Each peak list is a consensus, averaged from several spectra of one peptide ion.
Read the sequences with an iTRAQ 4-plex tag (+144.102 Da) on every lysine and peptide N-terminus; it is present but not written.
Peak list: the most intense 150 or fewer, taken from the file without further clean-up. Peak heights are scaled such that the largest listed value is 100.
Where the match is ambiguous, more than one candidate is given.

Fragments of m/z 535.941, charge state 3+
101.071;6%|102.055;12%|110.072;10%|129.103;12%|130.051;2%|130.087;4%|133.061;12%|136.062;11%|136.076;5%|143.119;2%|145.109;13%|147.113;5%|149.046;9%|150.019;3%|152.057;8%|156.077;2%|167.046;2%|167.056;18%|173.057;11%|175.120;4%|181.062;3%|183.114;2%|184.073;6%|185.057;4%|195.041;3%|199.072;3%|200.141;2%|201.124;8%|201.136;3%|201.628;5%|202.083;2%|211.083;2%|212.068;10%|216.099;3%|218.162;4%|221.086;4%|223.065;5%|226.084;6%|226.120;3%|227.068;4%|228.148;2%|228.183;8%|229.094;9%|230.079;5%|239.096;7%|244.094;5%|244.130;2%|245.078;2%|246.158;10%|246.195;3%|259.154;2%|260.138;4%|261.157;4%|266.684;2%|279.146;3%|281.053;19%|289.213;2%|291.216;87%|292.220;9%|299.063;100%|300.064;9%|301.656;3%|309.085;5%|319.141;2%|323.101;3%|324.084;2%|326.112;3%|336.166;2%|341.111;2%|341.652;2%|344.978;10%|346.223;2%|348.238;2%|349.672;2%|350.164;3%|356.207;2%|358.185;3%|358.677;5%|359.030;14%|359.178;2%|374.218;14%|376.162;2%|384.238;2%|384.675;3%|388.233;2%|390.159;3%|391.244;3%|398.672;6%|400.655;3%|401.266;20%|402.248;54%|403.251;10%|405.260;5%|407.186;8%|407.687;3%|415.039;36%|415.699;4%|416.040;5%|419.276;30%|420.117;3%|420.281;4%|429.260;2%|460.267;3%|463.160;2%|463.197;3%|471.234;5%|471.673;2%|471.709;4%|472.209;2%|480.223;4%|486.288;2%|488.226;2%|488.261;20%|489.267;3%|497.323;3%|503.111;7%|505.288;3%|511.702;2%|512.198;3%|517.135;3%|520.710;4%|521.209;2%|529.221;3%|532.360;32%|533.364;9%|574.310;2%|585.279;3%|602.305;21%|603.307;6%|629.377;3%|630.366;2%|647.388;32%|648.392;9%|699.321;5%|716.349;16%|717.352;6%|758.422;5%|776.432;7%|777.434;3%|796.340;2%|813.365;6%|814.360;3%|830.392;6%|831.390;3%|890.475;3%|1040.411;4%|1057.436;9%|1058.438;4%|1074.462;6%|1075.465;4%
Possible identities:
* TQNNNNEDLQK (secure, 99%)
PTMs: only the fixed ones | Calculated monoisotopic mass: 1604.7998 Da | Share of listed intensity explained: 49% | Backbone bonds with an ion: 10 of 10 | Stretches of unproven order: none
Interpreted peaks: {"291.216": "y1", "402.248": "y2-NH3", "647.388": "y4", "532.360": "y3", "419.276": "y2", "602.305": "b4", "401.266": "y2-H2O", "488.261": "b3", "716.349": "b5", "374.218": "b2", "145.109": "tag ion", "102.055": "Imm-E", "246.158": "b1", "403.251": "y2-NH3 isotope", "648.392": "y4 isotope", "229.094": "internal NN", "292.220": "y1 isotope", "533.364": "y3 isotope", "1057.436": "b8-NH3", "776.432": "y5", "830.392": "b6", "717.352": "b5 isotope", "226.084": "internal NE-H2O", "101.071": "Imm-Q", "603.307": "b4 isotope", "1074.462": "b8", "813.365": "b6-NH3", "471.234": "b3-NH3", "699.321": "b5-NH3", "244.094": "internal NE", "758.422": "y5-H2O", "218.162": "a1", "420.281": "y2 isotope", "227.068": "internal ED-H2O", "1058.438": "b8-NH3 isotope", "1075.465": "b8 isotope", "585.279": "b4-NH3", "489.267": "b3 isotope", "831.390": "b6 isotope", "629.377": "y4-H2O", "814.360": "b6-NH3 isotope", "777.434": "y5 isotope", "460.267": "a3", "216.099": "internal NE-CO", "890.475": "y6", "245.078": "internal ED", "574.310": "a4", "472.209": "internal NEDL", "266.684": "y3++", "346.223": "a2", "356.207": "b2-H2O", "630.366": "y4-NH3"}

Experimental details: The sample analysed here came from Plasmodium falciparum. Fragmented using HCD.